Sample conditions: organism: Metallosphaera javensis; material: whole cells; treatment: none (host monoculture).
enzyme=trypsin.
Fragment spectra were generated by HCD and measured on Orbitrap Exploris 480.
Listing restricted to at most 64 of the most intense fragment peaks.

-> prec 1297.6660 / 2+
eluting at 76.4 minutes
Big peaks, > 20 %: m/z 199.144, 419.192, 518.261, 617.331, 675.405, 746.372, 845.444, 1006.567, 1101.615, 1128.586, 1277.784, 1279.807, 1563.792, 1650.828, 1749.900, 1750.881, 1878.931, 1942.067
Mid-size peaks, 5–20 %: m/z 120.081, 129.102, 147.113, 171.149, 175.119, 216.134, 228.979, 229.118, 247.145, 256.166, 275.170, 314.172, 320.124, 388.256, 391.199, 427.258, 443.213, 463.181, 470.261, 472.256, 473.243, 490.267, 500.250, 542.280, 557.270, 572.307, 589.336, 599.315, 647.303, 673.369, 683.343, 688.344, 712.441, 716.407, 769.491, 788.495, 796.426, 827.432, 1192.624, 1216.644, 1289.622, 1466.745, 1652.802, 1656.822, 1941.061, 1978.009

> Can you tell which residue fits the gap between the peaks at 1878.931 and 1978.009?
The distance between the peaks is 99.078, which fits the residue mass of valine (V), 99.068.

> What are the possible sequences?
VVGFDVVEVSPSYDPSEITSVLGAK
Confidence: almost certain

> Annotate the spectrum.
120.081,immonium F
129.102,y1-18
147.113,y1
171.149,a2
199.144,b2
229.118,internal-VE
256.166,b3
275.170,y3
314.172,internal-DVV
320.124,internal-GFD
388.256,y4
419.192,internal-VGFD
427.258,internal-VVEV
443.213,internal-DVVE
463.181,internal-PSYD
490.267,a5
500.250,b5-18
518.261,b5
589.336,a6
599.315,b6-18
617.331,b6
675.405,y7
716.407,b7
788.495,y8
827.432,b8-18
845.444,b8
1101.615,y11
1128.586,b11
1216.644,y12
1466.745,y14
1563.792,y15
1650.828,y16
1749.900,y17
1878.931,y18
1978.009,y19

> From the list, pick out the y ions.
y1, y3, y4, y7, y8, y11, y12, y14, y15, y16, y17, y18 and y19.